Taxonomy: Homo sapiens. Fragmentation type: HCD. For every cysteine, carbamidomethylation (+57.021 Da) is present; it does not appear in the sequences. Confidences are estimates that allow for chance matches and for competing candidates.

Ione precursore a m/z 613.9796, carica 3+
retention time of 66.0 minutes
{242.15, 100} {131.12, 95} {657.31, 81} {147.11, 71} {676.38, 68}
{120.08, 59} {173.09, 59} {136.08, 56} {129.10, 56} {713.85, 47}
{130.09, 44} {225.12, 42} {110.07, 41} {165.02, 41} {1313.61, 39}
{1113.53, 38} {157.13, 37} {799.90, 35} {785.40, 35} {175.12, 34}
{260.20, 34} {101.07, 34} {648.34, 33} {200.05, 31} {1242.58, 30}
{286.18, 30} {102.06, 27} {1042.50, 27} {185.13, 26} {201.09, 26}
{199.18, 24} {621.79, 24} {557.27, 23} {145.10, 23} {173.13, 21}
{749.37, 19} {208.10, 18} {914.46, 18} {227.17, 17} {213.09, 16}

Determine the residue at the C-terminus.
That is lysine (K).

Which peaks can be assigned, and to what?
ion	m/z
y1	147.11
y2	260.20
y6	648.34
y7	785.40
y9	1042.50
y10	1113.53
y10++	557.27
y11	1242.58
y11++	621.79
y12	1313.61
y12++	657.31
y13++	713.85
y14++	749.37
y15++	799.90
b2	242.15
y1-H2O	129.10
y1-NH3	130.09
b2-NH3	225.12
int TA-CO	145.10
int AI-CO	157.13
int TA	173.09
int AI	185.13
int AE	201.09
int TAI	286.18
imm Q	101.07
imm E	102.06
imm H	110.07

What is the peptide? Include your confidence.
LQTAIAEAEQHGEMALK
Certainty: near certain, 99%
Also possible: none found

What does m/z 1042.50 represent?
The signal at m/z 1042.50 corresponds to y9, namely the last 9 residues (EQHGEMALK), charge 1+.

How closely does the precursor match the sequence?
-1.5 ppm, based on a calculated m/z of 613.9805.